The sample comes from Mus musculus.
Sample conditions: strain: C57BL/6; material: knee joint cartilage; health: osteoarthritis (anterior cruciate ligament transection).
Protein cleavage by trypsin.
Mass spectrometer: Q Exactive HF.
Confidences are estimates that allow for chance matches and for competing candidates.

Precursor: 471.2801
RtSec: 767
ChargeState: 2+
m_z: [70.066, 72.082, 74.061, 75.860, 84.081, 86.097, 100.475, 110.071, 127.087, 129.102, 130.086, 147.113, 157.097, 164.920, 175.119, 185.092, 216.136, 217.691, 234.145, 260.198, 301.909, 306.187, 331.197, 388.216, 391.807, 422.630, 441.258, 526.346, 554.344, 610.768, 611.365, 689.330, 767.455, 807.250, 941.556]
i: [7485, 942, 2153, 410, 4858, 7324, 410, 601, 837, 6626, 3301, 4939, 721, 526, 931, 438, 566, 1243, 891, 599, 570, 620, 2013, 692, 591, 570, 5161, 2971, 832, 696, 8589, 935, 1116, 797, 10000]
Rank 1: [Carbamidomethyl]-RLNIGPSK
Probability: 0.70
Observed mass: 940.546 Da
Peak identities: Imm-P = 70.066; Imm-K-NH3 = 84.081; Imm-L/I = 86.097; y1-H2O = 129.102; y1-NH3 = 130.086; y1 = 147.113; internal-PS-CO = 157.097; internal-PS = 185.092; y2-H2O = 216.136; y2 = 234.145; b5++ = 306.187; y3 = 331.197; y4 = 388.216; b3 = 441.258; a4 = 526.346; b4 = 554.344; b5 = 611.365; parent = 941.556